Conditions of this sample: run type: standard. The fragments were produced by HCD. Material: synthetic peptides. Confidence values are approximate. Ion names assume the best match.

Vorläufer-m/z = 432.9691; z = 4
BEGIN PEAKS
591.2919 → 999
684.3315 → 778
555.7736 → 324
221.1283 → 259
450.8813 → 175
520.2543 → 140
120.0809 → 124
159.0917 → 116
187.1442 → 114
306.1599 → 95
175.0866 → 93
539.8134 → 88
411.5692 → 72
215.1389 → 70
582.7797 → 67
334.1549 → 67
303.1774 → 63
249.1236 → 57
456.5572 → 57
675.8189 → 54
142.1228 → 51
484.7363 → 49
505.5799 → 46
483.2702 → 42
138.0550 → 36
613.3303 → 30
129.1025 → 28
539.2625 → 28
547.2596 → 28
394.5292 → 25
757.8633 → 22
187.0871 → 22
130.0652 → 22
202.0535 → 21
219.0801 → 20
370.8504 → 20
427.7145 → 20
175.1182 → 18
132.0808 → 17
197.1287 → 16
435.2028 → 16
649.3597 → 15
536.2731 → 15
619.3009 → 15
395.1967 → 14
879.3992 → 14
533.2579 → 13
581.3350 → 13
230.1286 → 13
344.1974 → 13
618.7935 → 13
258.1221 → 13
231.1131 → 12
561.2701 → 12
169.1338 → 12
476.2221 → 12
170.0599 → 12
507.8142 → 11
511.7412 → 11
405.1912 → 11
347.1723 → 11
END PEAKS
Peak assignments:
- 175.1182: y1
- 303.1774: y2
- 427.7145: y6++
- 484.7363: y7++
- 520.2543: y8++
- 347.1723: y8+++
- 555.7736: y9++
- 370.8504: y9+++
- 591.2919: y10++
- 394.5292: y10+++
- 684.3315: y11++
- 456.5572: y11+++
- 757.8633: y12++
- 505.5799: y12+++
- 539.2625: y13+++
- 215.1389: b2
- 476.2221: y7-NH3++
- 511.7412: y8-NH3++
- 547.2596: y9-NH3++
- 582.7797: y10-NH3++
- 675.8189: y11-NH3++
- 197.1287: b2-H2O
- 344.1974: b3-H2O
- 187.1442: a2
- 221.1283: internal-TF-CO
- 230.1286: internal-WA-CO
- 231.1131: internal-TF-H2O
- 249.1236: internal-TF
- 258.1221: internal-WA
- 306.1599: internal-FW-CO
- 334.1549: internal-FW
- 405.1912: internal-FWA
- 435.2028: internal-TFW
- 120.0809: imm. F
- 159.0917: imm. W
Top candidate: ITFWAAANHREEQR
Probability correct: 99%
Modified residues: none
Formula: C76H113N25O22
Calculated mass: 1727.8492 Da